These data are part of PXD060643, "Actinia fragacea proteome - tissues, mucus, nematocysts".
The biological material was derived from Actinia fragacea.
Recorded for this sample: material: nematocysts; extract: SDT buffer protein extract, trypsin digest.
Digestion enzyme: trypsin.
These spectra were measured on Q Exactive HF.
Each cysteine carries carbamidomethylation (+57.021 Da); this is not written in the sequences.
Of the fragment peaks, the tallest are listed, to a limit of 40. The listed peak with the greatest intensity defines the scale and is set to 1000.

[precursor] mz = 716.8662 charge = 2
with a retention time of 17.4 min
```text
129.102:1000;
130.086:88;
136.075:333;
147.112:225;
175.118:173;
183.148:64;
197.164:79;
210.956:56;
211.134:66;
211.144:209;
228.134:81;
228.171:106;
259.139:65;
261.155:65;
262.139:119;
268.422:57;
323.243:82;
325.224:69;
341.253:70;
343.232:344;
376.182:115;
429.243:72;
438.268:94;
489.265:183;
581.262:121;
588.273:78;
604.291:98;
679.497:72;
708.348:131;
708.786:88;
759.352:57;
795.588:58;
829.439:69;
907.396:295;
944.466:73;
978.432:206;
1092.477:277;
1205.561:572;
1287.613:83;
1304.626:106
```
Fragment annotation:
y1	147.112
y2	262.139
y3	376.182
y4	489.265
y5	604.291
y8	907.396
y9	978.432
y10	1092.477
y11	1205.561
y12	1304.626
b2	228.171
b3	341.253
b8	829.439
b9	944.466
y1-H2O	129.102
y1-NH3	130.086
y12-NH3	1287.613
b2-NH3	211.144
b3-H2O	323.243
b4-NH3	438.268
prec-NH3++	708.348
internal-LN	228.134
Leading candidate: KVLNASSEDLNDK 99%
Formula: C59H101N17O24; Backbone bonds with an ion: 10 of 12; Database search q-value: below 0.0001; Measured neutral mass: 1431.718 Da